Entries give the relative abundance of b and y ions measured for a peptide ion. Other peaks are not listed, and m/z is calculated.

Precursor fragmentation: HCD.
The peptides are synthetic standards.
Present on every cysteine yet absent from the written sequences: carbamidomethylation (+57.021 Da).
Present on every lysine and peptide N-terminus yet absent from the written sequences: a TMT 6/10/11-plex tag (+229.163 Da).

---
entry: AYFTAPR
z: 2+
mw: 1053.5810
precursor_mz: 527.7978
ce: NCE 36
mz_values: [175.119, 272.172, 301.207, 343.209, 444.257, 464.271, 591.325, 611.339, 712.387, 754.388, 783.424]
intensity_values: [574, 394, 558, 180, 164, 590, 246, 606, 1000, 443, 754]
annotation: ["y1", "y2", "b1", "y3", "y4", "b2", "y5", "b3", "b4", "y6", "b5"]

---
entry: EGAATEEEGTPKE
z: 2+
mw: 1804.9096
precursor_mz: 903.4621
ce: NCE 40
mz_values: [359.213, 416.234, 445.245, 487.271, 505.318, 558.308, 602.371, 659.356, 703.419, 760.440, 788.399, 829.935, 917.441, 1018.525, 1046.484, 1103.505, 1147.568, 1204.553, 1319.653]
intensity_values: [170, 120, 60, 320, 60, 280, 1000, 200, 80, 230, 200, 50, 170, 110, 180, 130, 20, 140, 30]
annotation: ["b1", "b2", "y6++", "b3", "y2", "b4", "y3", "b5", "y4", "y5", "b6", "b12++", "b7", "y7", "b8", "b9", "y8", "b10", "y10"]

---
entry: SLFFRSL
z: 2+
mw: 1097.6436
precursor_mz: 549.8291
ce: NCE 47
mz_values: [132.102, 219.134, 317.202, 375.235, 430.286, 440.766, 484.282, 522.303, 577.355, 669.372, 724.423, 782.456]
intensity_values: [160, 140, 560, 60, 1000, 60, 30, 60, 760, 100, 120, 50]
annotation: ["y1", "y2", "b1", "y3", "b2", "b5++", "b6++", "y4", "b3", "y5", "b4", "y6"]

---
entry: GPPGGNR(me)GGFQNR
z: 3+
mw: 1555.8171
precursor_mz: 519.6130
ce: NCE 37
mz_values: [175.119, 287.192, 289.162, 384.244, 417.220, 440.254, 497.275, 538.319, 538.771, 564.289, 570.809, 587.297, 595.340, 621.310, 634.839, 635.824, 678.332, 691.860, 709.383]
intensity_values: [660, 1000, 110, 410, 180, 280, 170, 530, 110, 290, 270, 220, 600, 300, 520, 930, 1000, 460, 210]
annotation: ["y1", "b1", "y2", "b2", "y3", "b7++", "b9++", "b4", "y10++", "y4", "b10++", "y11++", "b5", "y5", "b11++", "y12++", "y6", "b12++", "b6"]

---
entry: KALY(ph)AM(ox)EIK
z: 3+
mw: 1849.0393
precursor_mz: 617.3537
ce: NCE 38
mz_values: [294.218, 329.736, 376.276, 383.223, 386.278, 489.360, 507.793, 543.312, 587.428, 616.829, 618.402, 658.465, 681.351, 737.893, 771.549, 836.475, 1014.579, 1079.505, 1085.616, 1263.626, 1474.778]
intensity_values: [530, 840, 1000, 20, 970, 590, 750, 560, 150, 180, 400, 70, 120, 40, 40, 40, 20, 20, 30, 10, 20]
annotation: ["b1++", "b2++", "y1", "y4++", "b3++", "y2", "b4++", "b5++", "b1", "b6++", "y3", "b2", "b7++", "b8++", "b3", "y5", "b4", "y6", "b5", "y8", "b8"]